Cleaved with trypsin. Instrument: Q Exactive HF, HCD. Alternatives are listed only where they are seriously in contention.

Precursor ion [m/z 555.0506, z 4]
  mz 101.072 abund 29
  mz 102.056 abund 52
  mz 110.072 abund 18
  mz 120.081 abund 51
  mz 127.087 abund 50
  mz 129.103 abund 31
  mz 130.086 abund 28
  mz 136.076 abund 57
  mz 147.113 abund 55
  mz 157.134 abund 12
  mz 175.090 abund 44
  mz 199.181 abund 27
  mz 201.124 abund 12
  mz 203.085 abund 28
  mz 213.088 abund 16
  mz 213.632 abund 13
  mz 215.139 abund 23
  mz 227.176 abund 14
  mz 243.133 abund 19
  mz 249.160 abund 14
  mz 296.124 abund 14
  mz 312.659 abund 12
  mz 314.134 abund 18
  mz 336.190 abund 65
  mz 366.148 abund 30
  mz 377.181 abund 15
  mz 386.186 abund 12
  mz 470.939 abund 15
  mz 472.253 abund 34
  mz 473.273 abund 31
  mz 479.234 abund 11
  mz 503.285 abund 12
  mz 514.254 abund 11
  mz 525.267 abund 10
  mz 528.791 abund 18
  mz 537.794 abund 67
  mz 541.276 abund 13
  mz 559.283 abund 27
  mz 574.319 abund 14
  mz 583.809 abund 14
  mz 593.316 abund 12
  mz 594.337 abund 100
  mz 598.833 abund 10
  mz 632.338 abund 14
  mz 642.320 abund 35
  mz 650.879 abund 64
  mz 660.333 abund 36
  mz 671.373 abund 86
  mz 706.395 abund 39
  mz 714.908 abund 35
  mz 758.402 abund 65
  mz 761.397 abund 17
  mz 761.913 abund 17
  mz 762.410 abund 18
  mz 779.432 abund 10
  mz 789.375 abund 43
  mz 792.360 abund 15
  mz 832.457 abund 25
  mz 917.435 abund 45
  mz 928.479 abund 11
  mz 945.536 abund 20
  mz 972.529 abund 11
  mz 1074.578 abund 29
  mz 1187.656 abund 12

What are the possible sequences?
SRVESTEQLIEIASRELEK - 99%

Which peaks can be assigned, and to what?
147.113 y1 +K
832.457 y7
945.536 y8 +I
473.273 y8(2+)
1074.578 y9 +E
537.794 y9(2+)
1187.656 y10 +I
594.337 y10(2+)
650.879 y11(2+) +L
714.908 y12(2+) +Q
779.432 y13(2+) +E
472.253 b4
559.283 b5 +S
660.333 b6 +T
789.375 b7 +E
917.435 b8 +Q
129.103 y1-H2O
130.086 y1-NH3
528.791 y9-H2O(2+)
706.395 y12-NH3(2+)
541.276 b5-H2O
642.320 b6-H2O
386.186 b7-H2O(2+)
632.338 a6
199.181 internal-LI-CO
215.139 internal-IE-CO
227.176 internal-LI
243.133 internal-IE
101.072 imm(Q)
102.056 imm(E)
Likely also present: AMYLPDTLSPADQLK (3+), giving b2 203.085, b3 366.148, b4 479.234, y4 503.285, y5 574.319, y6 671.373, y7 758.402, b7 792.360